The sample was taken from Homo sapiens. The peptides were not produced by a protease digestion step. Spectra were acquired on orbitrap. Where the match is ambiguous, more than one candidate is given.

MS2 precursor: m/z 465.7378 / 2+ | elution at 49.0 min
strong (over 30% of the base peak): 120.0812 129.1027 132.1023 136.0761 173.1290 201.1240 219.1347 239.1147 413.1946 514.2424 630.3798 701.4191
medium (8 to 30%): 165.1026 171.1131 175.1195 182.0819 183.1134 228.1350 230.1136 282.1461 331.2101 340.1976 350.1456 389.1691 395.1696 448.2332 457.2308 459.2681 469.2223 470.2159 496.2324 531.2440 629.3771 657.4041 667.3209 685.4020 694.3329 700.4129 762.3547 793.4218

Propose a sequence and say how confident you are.
FQHTPTSI
Probability correct: 0.98
Could also be: nothing close

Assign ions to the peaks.
120.0812 F immonium, 132.1023 y1, 514.2424 b4, 201.1240 y2-H2O, 413.1946 b3, 219.1347 y2, 694.3329 b6-H2O, 457.2308 p-NH3(2+), 496.2324 b4-H2O